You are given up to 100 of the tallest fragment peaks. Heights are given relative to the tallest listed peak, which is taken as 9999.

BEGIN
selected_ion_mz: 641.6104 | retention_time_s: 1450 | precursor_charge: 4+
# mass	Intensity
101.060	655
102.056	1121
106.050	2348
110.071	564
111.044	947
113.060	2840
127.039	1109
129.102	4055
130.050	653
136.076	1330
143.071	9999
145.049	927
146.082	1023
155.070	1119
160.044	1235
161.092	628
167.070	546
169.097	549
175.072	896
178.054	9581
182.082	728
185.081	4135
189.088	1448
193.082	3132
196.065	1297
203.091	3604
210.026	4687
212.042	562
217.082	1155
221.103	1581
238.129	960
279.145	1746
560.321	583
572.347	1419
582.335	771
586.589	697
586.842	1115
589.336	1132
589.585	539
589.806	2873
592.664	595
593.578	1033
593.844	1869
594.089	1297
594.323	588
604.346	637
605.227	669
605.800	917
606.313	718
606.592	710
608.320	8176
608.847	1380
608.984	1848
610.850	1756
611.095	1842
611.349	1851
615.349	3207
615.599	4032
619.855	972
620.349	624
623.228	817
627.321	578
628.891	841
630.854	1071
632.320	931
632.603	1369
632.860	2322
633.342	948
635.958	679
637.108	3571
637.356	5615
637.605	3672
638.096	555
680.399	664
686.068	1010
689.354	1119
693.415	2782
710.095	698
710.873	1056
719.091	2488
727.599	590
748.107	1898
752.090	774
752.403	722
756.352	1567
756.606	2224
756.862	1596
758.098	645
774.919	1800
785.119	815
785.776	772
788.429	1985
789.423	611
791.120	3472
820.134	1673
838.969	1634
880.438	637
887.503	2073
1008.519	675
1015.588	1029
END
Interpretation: TSSSRAVVVKKIETRDGKLVSESS
Match confidence: 0.99
Also possible: none in contention
Modified residues: none
Elemental formula: C107H191N33O39
Monoisotopic mass: 2562.3977 Da
Precursor mass error: +5.8 ppm
Explained intensity: 31%
Residues whose order the peaks leave open: T1-S2, S3-V7, T14-L19
What each peak is: 102.06 (imm E), 106.05 (y1), 161.09 (a2), 175.07 (y2-H2O), 189.09 (b2), 193.08 (y2), 572.35 (b11++), 589.81 (y11++), 592.66 (y16+++), 628.89 (b12++), 637.11 (precursor-H2O++++), 637.36 (precursor-NH3++++), 637.61 (precursor-NH3++++ isotope), 686.07 (b19+++), 689.35 (b7), 693.42 (b13++), 710.87 (y13++), 719.09 (b20+++), 748.11 (b21+++), 774.92 (y14++), 788.43 (b8), 791.12 (b22+++), 820.13 (b23+++), 838.97 (y15++), 887.50 (b9), 1015.59 (b10)

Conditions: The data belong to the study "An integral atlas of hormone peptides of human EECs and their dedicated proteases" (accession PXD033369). The sample comes from Homo sapiens. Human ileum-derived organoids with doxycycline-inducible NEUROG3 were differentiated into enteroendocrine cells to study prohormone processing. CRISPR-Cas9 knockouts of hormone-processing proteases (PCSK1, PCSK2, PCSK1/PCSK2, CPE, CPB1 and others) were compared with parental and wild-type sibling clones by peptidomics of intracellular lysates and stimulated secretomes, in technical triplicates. Recorded for this sample: genotype: wild type. Measurement was carried out with no protease digestion. Mass spectrometer used: Orbitrap Exploris 480.